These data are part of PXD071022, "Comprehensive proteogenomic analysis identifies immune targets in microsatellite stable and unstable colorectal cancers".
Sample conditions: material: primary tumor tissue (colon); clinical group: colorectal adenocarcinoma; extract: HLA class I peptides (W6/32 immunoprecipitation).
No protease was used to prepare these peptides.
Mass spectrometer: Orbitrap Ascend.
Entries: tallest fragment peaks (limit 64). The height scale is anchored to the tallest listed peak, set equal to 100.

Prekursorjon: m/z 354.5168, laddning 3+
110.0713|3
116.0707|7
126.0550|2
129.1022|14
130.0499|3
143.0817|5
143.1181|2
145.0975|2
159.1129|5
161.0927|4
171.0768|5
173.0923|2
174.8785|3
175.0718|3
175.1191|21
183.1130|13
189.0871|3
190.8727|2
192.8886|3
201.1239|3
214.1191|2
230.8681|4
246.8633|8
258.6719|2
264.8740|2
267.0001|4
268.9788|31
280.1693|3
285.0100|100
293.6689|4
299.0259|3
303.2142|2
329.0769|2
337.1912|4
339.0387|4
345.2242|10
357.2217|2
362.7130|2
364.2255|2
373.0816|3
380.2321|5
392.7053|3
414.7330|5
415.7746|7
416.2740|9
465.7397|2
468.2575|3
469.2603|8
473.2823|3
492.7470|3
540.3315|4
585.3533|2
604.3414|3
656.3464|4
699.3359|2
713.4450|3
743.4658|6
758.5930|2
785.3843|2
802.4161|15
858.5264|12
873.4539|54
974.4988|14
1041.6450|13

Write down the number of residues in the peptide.
Peptide length = 9 residues.

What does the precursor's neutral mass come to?
Neutral mass: 1060.529 Da; formula: (m/z − 1.00728) × 3.

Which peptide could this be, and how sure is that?
STAENIRDR (almost certain, 99%)

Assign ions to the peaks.
m/z 161.0927: a2
m/z 171.0768: b2-H2O
m/z 175.1191: y1
m/z 189.0871: b2
m/z 280.1693: y4++
m/z 337.1912: y5++
m/z 392.7053: y6-H2O++
m/z 656.3464: y5-NH3
m/z 785.3843: y6-NH3
m/z 802.4161: y6
m/z 873.4539: y7
m/z 974.4988: y8

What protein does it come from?
SEC14 domain and spectrin repeat-containing protein 1 (SESTD1, Q86VW0), residues 667 to 675.

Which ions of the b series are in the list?
b2.

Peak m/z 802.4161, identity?
For m/z 802.4161, the assignment is y6: the last 6 residues (ENIRDR), charge 1+.

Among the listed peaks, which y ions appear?
y1, y4, y5, y6, y7 and y8.